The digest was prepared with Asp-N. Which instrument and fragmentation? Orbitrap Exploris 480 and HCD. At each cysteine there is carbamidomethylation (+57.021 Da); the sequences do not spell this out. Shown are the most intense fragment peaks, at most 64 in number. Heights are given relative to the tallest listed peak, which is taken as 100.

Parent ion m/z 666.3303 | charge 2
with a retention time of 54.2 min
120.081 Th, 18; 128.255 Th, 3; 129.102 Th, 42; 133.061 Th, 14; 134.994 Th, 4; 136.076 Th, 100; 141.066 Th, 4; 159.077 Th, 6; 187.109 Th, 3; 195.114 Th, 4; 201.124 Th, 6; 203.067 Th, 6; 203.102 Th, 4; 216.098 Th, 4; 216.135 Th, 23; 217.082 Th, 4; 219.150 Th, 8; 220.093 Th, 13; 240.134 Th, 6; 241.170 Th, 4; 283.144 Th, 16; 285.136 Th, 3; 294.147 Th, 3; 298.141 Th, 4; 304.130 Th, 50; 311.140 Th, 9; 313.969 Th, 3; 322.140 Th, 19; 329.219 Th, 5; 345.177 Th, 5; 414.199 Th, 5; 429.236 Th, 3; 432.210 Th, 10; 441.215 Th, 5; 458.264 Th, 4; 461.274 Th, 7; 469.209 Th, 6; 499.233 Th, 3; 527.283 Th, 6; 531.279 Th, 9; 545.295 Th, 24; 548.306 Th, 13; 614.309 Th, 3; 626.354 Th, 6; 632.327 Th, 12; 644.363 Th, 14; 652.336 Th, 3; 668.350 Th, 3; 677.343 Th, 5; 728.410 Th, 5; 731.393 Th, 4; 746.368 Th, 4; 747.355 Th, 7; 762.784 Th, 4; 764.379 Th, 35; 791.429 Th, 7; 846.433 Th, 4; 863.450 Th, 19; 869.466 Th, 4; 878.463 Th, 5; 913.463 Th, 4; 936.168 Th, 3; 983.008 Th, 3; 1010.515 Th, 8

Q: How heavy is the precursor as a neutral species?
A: The calculation (m/z − 1.00728) × 2 returns 1330.646 Da.

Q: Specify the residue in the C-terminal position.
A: Asparagine (N).

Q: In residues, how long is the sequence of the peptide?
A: Residue count: 12.

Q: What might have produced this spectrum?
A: GTYFVSESKISN
Confidence: very high

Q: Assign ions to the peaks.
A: 136.076 -> immonium Y | 304.130 -> b3-18 | 764.379 -> y7 | 216.135 -> int SK | 322.140 -> b3 | 863.450 -> y8 | 120.081 -> immonium F | 283.144 -> int YF-28 | 133.061 -> y1 | 548.306 -> y5 | 220.093 -> y2 | 432.210 -> int SESK | 531.279 -> y5-17 | 311.140 -> int YF | 1010.515 -> y9 | 747.355 -> y7-17 | 461.274 -> y4 | 203.067 -> y2-17 | 469.209 -> b4 | 159.077 -> b2 | 201.124 -> int IS | 677.343 -> y6 | 441.215 -> a4 | 329.219 -> int SKI | 345.177 -> int ESK | 217.082 -> int SE | 141.066 -> b2-18 | 746.368 -> y7-18 | 458.264 -> int ESKI | 846.433 -> y8-17 | 187.109 -> int VS | 294.147 -> a3

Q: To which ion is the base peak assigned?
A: m/z 136.076 represents immonium Y, namely the immonium ion of tyrosine.